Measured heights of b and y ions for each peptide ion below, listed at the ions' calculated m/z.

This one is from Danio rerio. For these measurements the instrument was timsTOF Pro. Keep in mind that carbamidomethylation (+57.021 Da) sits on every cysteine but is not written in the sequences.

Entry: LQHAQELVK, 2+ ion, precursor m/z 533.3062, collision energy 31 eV
```text
	242.150 (rel. int. 0.17) = b2
	246.181 (rel. int. 0.54) = y2
	359.265 (rel. int. 0.19) = y3
	379.209 (rel. int. 0.70) = b3
	450.246 (rel. int. 0.86) = b4
	488.308 (rel. int. 0.35) = y4
	578.305 (rel. int. 0.36) = b5
	616.366 (rel. int. 0.71) = y5
	687.404 (rel. int. 0.62) = y6
	707.347 (rel. int. 1.00) = b6
	820.431 (rel. int. 0.56) = b7
	824.462 (rel. int. 0.36) = y7
	952.521 (rel. int. 0.38) = y8
```

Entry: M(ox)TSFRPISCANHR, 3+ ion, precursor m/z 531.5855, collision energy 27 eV
```text
	312.178 (rel. int. 0.20) = y2
	329.148 (rel. int. 0.28) = y5^2
	336.122 (rel. int. 0.17) = b3
	372.664 (rel. int. 0.27) = y6^2
	426.221 (rel. int. 0.79) = y3
	429.206 (rel. int. 0.06) = y7^2
	477.732 (rel. int. 0.45) = y8^2
	497.258 (rel. int. 0.65) = y4
	555.783 (rel. int. 0.28) = y9^2
	584.268 (rel. int. 0.17) = b10^2
	629.317 (rel. int. 0.37) = y10^2
	639.292 (rel. int. 0.35) = b5
	657.289 (rel. int. 0.25) = y5
	672.833 (rel. int. 1.00) = y11^2
	723.357 (rel. int. 0.23) = y12^2
	736.345 (rel. int. 0.15) = b6
	744.321 (rel. int. 0.16) = y6
	954.457 (rel. int. 0.19) = y8
```

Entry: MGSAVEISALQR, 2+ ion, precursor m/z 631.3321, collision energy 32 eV
```text
	189.069 (rel. int. 0.09) = b2
	276.101 (rel. int. 0.98) = b3
	303.178 (rel. int. 0.36) = y2
	347.138 (rel. int. 1.00) = b4
	416.262 (rel. int. 0.11) = y3
	446.207 (rel. int. 0.44) = b5
	487.299 (rel. int. 0.44) = y4
	574.331 (rel. int. 0.87) = y5
	575.249 (rel. int. 0.24) = b6
	687.415 (rel. int. 0.78) = y6
	688.333 (rel. int. 0.12) = b7
	775.365 (rel. int. 0.43) = b8
	816.457 (rel. int. 0.28) = y7
	846.403 (rel. int. 0.24) = b9
	915.526 (rel. int. 0.36) = y8
	986.563 (rel. int. 0.32) = y9
	1073.595 (rel. int. 0.24) = y10
```

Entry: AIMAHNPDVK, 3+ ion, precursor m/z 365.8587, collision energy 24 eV
```text
	246.181 (rel. int. 0.56) = y2
	316.169 (rel. int. 0.63) = b3
	355.185 (rel. int. 0.77) = y6^2
	361.208 (rel. int. 1.00) = y3
	390.704 (rel. int. 0.69) = y7^2
	456.224 (rel. int. 0.48) = y8^2
	458.261 (rel. int. 0.76) = y4
	475.232 (rel. int. 0.27) = b9^2
	512.766 (rel. int. 0.50) = y9^2
	572.304 (rel. int. 0.93) = y5
	709.363 (rel. int. 0.14) = y6
	780.400 (rel. int. 0.44) = y7
	911.440 (rel. int. 0.26) = y8
```

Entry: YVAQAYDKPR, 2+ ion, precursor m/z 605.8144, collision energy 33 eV
```text
	263.139 (rel. int. 0.30) = b2
	272.172 (rel. int. 0.11) = y2
	334.176 (rel. int. 0.30) = b3
	400.267 (rel. int. 1.00) = y3
	462.235 (rel. int. 0.09) = b4
	515.294 (rel. int. 0.23) = y4
	533.272 (rel. int. 0.06) = b5
	678.357 (rel. int. 0.40) = y5
	749.394 (rel. int. 0.45) = y6
	811.362 (rel. int. 0.05) = b7
	877.453 (rel. int. 0.16) = y7
	939.457 (rel. int. 0.09) = b8
	948.490 (rel. int. 0.23) = y8
	1047.558 (rel. int. 0.05) = y9
```

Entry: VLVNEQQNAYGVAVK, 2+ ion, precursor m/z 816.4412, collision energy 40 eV
```text
	213.160 (rel. int. 0.43) = b2
	246.181 (rel. int. 0.26) = y2
	312.228 (rel. int. 0.46) = b3
	317.218 (rel. int. 1.00) = y3
	416.287 (rel. int. 0.47) = y4
	426.271 (rel. int. 0.67) = b4
	473.308 (rel. int. 0.58) = y5
	555.314 (rel. int. 0.65) = b5
	636.372 (rel. int. 0.31) = y6
	683.372 (rel. int. 0.52) = b6
	707.409 (rel. int. 0.36) = y7
	811.431 (rel. int. 0.27) = b7
	821.452 (rel. int. 0.42) = y8
	925.474 (rel. int. 0.42) = b8
	949.510 (rel. int. 0.31) = y9
	996.511 (rel. int. 0.28) = b9
	1077.569 (rel. int. 0.15) = y10
	1159.574 (rel. int. 0.11) = b10
	1206.611 (rel. int. 0.35) = y11
	1320.654 (rel. int. 0.11) = y12
	1419.723 (rel. int. 0.11) = y13
```